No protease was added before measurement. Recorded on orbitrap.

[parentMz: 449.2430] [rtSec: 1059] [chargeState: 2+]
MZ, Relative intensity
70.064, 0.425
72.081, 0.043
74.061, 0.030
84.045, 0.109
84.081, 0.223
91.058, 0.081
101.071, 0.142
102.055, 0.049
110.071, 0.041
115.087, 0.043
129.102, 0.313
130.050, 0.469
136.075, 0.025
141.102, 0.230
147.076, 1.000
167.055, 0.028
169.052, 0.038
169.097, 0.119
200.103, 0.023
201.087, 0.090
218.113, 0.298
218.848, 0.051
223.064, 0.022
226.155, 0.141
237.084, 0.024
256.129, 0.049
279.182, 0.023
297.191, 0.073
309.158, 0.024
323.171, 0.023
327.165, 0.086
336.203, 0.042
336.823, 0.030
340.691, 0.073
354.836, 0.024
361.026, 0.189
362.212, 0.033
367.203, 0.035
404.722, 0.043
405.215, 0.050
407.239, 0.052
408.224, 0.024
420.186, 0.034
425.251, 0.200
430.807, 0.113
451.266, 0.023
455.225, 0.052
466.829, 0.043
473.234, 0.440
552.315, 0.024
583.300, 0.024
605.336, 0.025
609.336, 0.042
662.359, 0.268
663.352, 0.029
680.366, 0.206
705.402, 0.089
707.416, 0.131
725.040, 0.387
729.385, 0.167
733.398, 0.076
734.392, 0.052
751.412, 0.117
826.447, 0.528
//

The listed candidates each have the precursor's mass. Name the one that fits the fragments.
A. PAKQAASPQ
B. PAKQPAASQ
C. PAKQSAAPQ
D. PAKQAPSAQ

Choice D, PAKQAPSAQ.

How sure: 90%
Also possible: PAKQPASAQ [10%]
Ions assigned under the best match: y1 (147.076); y2 (218.113); y5 (473.234); y7 (729.385); b2 (169.097); b3 (297.191); b4 (425.251); b7 (680.366); b7^2 (340.691); b8 (751.412); y1-NH3 (130.050); y2-H2O (200.103); y2-NH3 (201.087); y5-H2O (455.225); b3-H2O (279.182); b4-H2O (407.239); b4-NH3 (408.224); b7-H2O (662.359); b7-NH3 (663.352); b8-H2O (733.398); b8-NH3 (734.392); b8-H2O^2 (367.203); a2 (141.102); APS internal (256.129); APSA internal (327.165); imm P (70.064); imm Q-NH3 (84.045); imm K-NH3 (84.081); imm Q (101.071)